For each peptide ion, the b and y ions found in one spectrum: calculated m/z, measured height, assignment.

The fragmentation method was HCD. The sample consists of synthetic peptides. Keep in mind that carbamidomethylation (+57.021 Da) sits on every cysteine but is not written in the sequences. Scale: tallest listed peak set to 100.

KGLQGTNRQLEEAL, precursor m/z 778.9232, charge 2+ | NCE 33
132.102	17	y1
186.124	13	b2
203.139	17	y2
299.208	21	b3
332.182	3	y3
427.266	7	b4
428.243	8	b8++
461.224	1	y4
484.288	3	b5
492.273	19	b9++
548.815	25	b10++
574.308	1	y5
613.336	71	b11++
677.857	100	b12++
699.378	31	b7
713.376	71	b13++
855.480	9	b8
858.468	5	y7
972.511	9	y8
983.538	5	b9
1073.559	9	y9
1096.622	5	b10
1130.580	48	y10
1225.665	8	b11
1258.639	21	y11
1354.707	4	b12
1371.723	8	y12
1428.744	24	y13

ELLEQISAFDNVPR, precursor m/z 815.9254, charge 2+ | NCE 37
175.119	8	y1
243.134	91	b2
272.172	42	y2
356.218	16	b3
371.240	8	y3
485.283	68	y4
600.310	14	y5
613.319	4	b5
747.378	23	y6
818.416	24	y7
905.448	100	y8
1018.532	44	y9
1146.568	26	b10
1275.633	19	y11
1388.717	5	y12

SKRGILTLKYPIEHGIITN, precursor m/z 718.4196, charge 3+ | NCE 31
133.061	60	y1
234.108	48	y2
347.193	9	y3
378.740	6	b7++
435.282	16	b8++
497.272	5	y9++
499.329	44	b9++
580.861	100	b10++
654.357	5	y6
685.930	6	b12++
750.451	8	b13++
756.473	5	b7
783.400	5	y7
818.980	24	b14++
847.491	17	b15++
869.557	33	b8
904.033	59	b16++
960.575	54	b17++
993.536	50	y9
997.652	17	b9
1011.099	11	b18++
1156.600	14	y10
1160.715	10	b10

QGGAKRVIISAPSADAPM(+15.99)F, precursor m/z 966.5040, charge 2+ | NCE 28
313.122	6	y2
410.174	100	y3
481.212	13	y4
596.238	2	y5
726.402	9	b15++
761.920	11	b16++
810.494	5	b8
851.360	15	y8
883.965	6	b18++
922.398	3	y9
923.578	11	b9
1009.430	2	y10
1010.611	3	b10
1081.648	18	b11
1336.770	4	b14
1451.797	22	b15
1522.834	37	b16

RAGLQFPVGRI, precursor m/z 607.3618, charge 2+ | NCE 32
132.102	29	y1
271.176	24	y5++
337.193	12	b6++
385.719	8	b7++
526.310	54	b5
541.346	24	y5
541.815	91	b10++
673.378	100	b6
688.414	19	y6
869.499	44	b8
926.521	41	b9
929.557	11	y8
986.578	26	y9
1057.615	42	y10

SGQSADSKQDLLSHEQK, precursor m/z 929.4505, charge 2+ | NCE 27
273.119	15	b3
275.171	41	y2
360.151	18	b4
404.214	30	y3
431.188	13	b5
541.273	38	y4
546.215	51	b6
628.305	100	y5
633.247	15	b7
656.846	26	y11++
714.360	15	y12++
727.847	8	b14++
741.389	44	y6
749.878	18	y13++
761.342	23	b8
792.368	36	b15++
793.394	52	y14++
854.473	48	y7
856.398	89	b16++
885.935	10	y16++
889.401	20	b9
969.500	26	y8
1004.428	44	b10
1097.559	48	y9
1117.512	20	b11
1225.654	16	y10
1230.596	44	b12
1312.686	57	y11
1317.628	20	b13
1427.713	36	y12
1454.687	25	b14
1498.750	10	y13
1583.730	25	b15
1585.782	20	y14